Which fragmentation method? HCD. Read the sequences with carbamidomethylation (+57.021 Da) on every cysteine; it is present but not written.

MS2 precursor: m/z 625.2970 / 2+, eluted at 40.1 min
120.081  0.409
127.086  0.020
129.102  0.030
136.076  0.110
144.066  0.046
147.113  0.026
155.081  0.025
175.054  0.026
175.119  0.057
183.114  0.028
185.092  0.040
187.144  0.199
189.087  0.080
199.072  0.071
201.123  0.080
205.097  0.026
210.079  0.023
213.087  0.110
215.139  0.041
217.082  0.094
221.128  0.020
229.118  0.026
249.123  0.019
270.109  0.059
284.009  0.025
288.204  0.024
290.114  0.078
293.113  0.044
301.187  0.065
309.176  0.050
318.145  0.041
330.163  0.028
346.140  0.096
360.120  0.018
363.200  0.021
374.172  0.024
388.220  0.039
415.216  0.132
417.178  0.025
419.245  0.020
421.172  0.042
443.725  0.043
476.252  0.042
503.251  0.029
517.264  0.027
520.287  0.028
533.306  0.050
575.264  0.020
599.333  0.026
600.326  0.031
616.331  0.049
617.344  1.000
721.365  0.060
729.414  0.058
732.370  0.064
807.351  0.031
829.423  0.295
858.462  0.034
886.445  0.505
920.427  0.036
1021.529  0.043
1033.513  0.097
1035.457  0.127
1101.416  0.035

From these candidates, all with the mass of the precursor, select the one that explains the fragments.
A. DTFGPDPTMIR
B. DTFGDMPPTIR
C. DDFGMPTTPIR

Select A (DTFGPDPTMIR). In terms of matched b and y ions, the counts are 15 for A, 10 for B and 2 for C.

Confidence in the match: 99%
Peak annotations:
mz,ion
120.081,imm F
127.086,GP-CO internal
155.081,GP internal
175.119,y1
185.092,PD-CO internal
189.087,a2
199.072,b2-H2O
205.097,FG internal
213.087,PD internal
217.082,b2
221.128,TF-CO internal
249.123,TF internal
270.109,GPD internal
288.204,y2
309.176,y5++
346.140,b3-H2O
415.216,y7++
417.178,FGPD internal
419.245,y3
421.172,b4
443.725,y8++
517.264,y9++
520.287,y4
599.333,y5-H2O
617.344,y5
732.370,y6
829.423,y7
886.445,y8
1033.513,y9